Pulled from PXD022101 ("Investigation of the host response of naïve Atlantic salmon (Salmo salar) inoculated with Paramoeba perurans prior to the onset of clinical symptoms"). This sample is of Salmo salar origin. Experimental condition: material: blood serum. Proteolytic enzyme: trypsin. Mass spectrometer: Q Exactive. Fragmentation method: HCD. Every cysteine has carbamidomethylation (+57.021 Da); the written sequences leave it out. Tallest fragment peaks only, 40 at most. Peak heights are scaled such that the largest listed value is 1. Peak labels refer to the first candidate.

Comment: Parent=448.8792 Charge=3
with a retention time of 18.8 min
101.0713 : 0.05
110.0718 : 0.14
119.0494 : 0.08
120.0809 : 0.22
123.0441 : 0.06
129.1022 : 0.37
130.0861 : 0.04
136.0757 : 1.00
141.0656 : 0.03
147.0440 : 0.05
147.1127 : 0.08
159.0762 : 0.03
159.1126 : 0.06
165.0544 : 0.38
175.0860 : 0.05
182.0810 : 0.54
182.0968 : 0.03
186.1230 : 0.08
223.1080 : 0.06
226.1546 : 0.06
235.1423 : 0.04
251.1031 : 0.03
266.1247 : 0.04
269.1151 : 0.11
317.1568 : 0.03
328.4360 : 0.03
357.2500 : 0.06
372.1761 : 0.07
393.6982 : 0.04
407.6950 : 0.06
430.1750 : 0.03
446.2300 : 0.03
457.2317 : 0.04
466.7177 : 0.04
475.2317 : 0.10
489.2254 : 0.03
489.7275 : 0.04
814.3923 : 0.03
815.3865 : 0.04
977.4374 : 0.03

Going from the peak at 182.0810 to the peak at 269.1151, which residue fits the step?
The distance between the peaks is 87.0341, which fits the residue mass of serine (S), 87.0320.

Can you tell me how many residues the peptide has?
The peptide has 11 residues.

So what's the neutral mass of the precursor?
With 1.00728 as the proton mass, (m/z − 1.00728) × 3 = 1343.616 Da.

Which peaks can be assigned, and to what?
immonium Q (101.0713) | immonium H (110.0718) | immonium Y (136.0757) | y1 (182.0810) | b2 (186.1230) | y2-18 (251.1031) | int HQ (266.1247) | y2 (269.1151) | b6^2 (372.1761) | b7^2 (407.6950) | b8^2 (489.2254) | b8 (977.4374)

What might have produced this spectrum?
1. GKEYHQAYVSY, probability 99%

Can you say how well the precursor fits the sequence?
Computed m/z 448.8788, giving +0.9 ppm error.